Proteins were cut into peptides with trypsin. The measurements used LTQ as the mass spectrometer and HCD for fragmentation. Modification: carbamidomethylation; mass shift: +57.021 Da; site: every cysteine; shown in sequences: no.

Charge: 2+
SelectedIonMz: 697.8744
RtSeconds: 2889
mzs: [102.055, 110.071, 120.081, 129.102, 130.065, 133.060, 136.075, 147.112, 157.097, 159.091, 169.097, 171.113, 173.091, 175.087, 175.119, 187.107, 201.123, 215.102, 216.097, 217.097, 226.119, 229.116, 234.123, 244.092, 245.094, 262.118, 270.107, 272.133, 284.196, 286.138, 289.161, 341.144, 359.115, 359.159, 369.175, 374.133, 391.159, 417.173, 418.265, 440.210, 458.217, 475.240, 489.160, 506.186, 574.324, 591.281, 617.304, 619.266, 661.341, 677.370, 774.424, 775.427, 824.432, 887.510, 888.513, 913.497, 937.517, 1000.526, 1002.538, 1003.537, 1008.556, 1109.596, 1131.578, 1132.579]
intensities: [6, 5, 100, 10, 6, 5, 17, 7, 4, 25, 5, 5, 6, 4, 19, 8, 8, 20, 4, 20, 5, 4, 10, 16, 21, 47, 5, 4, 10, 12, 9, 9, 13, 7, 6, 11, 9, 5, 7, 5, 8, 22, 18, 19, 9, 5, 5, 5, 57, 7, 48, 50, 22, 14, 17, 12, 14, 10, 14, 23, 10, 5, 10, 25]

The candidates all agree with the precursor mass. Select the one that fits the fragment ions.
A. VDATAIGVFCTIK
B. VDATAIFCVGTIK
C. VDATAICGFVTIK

Answer B: VDATAIFCVGTIK. b and y ions matched in the spectrum: 8 for A, 10 for B and 8 for C.

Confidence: confident
Ion assignments: 120.081: immonium F, 129.102: y1-H2O, 147.112: y1, 187.107: a2, 215.102: b2, 286.138: b3, 369.175: b4-H2O, 418.265: y4, 440.210: b5-H2O, 458.217: b5, 677.370: y6, 824.432: y7, 937.517: y8, 1008.556: y9, 1109.596: y10